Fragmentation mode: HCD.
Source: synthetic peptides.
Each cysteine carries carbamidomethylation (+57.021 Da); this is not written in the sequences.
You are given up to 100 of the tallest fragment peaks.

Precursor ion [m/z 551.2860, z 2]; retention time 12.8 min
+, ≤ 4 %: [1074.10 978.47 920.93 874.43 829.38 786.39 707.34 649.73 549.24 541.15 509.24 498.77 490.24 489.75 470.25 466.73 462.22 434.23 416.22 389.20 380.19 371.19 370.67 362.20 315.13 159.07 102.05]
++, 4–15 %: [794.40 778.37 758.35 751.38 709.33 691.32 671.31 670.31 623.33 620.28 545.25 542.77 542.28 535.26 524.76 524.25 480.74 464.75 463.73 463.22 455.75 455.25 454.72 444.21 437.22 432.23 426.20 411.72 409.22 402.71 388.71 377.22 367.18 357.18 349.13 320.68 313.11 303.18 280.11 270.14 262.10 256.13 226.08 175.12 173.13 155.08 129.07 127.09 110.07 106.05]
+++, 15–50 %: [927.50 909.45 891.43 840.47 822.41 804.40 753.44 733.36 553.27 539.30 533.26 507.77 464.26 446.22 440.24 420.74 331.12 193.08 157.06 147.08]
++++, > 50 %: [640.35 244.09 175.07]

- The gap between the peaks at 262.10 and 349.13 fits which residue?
  Between the peaks lies a gap of 87.03, matching serine (S), for which the residue mass is 87.03.

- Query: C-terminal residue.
  R (arginine).

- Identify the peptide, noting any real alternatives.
  SSSSLTVHQR (0.99)

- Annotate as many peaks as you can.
  imm H at 110.07, a2 at 147.08, b2-H2O at 157.06, b2 at 175.07, y1 at 175.12, b3-H2O at 244.09, b3 at 262.10, y2 at 303.18, y5^2+ at 320.68, b4-H2O at 331.12, b4 at 349.13, y6^2+ at 377.22, internal-SSLT at 389.20, y7^2+ at 420.74, a5 at 434.23, y3 at 440.24, b5-H2O at 444.21, y8-H2O^2+ at 455.25, y8-NH3^2+ at 455.75, b5 at 462.22, y8^2+ at 464.26, y9-H2O^2+ at 498.77, y9^2+ at 507.77, y4 at 539.30, p-H2O^2+ at 542.28, p-NH3^2+ at 542.77, b6-H2O at 545.25, y5-NH3 at 623.33, y5 at 640.35, y6 at 753.44, y7 at 840.47, b9-H2O at 909.45, y8 at 927.50

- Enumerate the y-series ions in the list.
  y1, y2, y3, y4, y5, y6, y7, y8 and y9.